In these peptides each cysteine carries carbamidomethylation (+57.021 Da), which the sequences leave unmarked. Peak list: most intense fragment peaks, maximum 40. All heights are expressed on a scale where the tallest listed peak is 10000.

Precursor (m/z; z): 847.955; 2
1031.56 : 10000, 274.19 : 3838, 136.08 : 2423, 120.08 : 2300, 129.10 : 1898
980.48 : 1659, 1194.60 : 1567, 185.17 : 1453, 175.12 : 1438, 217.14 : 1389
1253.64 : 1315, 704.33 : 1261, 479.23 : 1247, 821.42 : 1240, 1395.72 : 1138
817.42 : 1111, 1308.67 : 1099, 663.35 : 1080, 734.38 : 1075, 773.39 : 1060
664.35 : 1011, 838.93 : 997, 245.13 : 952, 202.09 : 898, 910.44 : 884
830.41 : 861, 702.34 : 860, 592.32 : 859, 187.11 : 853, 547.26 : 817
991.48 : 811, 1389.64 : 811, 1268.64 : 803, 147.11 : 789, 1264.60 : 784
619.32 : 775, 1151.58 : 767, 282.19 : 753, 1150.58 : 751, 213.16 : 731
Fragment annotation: y1-H2O (129.10), imm. Y (136.08), y1 (147.11), b2 (187.11), int. SN (202.09), b3-H2O (282.19), y4 (479.23), y5 (592.32), y6 (663.35), b6 (664.35), y7 (734.38), y8 (821.42), precursor-H2O 2+ (838.93), y10 (1031.56), y11 (1194.60), y12 (1308.67), y13 (1395.72)
Proposed sequence: VSISNYPLSAALTCAK [confident]
Mods: only the fixed ones; Formula: C74H123N19O24S; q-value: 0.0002; Organism: Homo sapiens; Cleavage: one end was not made by the enzyme; Order not fixed by the main ion series: V1-S2, P7-L8, T13-A15

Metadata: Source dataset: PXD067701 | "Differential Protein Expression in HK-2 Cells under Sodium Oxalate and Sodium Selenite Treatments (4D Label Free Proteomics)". The sample material stems from Homo sapiens. Urea lysis, FASP trypsin digestion; nanoLC (EASY nLC 1200, 30 cm C18, 150 min gradient) on Q Exactive HF-X, data-dependent acquisition, HCD top 60. Conditions of this sample: strain: HK-2; material: cells. Proteolytic enzyme: trypsin. These are HCD spectra.